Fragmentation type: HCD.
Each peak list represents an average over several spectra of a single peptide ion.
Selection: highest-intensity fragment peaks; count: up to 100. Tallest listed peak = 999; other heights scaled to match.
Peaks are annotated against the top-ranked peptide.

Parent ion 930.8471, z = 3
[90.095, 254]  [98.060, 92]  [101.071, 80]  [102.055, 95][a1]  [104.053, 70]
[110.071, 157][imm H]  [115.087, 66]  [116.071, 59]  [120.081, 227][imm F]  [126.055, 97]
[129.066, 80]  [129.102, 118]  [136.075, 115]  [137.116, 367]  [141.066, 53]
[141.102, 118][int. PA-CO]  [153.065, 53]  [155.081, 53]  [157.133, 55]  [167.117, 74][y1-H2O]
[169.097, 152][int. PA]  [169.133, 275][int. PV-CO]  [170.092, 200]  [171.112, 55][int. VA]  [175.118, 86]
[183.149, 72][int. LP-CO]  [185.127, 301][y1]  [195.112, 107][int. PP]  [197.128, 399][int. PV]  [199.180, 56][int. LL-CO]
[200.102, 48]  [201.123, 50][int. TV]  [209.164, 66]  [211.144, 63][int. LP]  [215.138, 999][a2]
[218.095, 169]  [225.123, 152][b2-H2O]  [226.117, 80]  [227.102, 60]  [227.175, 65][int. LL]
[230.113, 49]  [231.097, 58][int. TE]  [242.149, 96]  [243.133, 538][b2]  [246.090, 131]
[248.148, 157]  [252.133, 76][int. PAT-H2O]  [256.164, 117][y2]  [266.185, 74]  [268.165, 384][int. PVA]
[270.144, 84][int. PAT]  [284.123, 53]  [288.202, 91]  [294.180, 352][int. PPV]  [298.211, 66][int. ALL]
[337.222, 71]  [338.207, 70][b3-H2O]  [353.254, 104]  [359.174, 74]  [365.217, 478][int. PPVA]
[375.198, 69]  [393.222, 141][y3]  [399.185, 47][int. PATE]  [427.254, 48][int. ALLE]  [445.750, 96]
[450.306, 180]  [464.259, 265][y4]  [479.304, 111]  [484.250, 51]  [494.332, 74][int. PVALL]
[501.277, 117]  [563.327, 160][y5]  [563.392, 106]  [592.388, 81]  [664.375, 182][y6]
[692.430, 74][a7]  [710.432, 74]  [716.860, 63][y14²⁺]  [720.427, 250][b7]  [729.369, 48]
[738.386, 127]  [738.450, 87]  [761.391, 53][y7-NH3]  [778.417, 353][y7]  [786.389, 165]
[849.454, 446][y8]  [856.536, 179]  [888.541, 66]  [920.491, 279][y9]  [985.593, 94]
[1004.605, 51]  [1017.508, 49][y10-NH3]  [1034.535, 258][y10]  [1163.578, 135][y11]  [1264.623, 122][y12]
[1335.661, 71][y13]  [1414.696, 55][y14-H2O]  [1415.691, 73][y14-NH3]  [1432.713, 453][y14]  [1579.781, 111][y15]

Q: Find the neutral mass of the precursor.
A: In daltons, 2789.519, from (m/z − 1.00728) × 3.

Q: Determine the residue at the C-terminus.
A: Arginine, R.

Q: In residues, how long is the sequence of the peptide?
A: Its length is 26 residues.

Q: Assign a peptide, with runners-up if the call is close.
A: {"ELLPPVALLEK(+8.01)FPATENAANTVAHAR(+10.01)": "almost certain"}

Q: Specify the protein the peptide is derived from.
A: Phospho-2-dehydro-3-deoxyheptonate aldolase, Phe-sensitive (aroG, P0AB91), residues 15 to 40.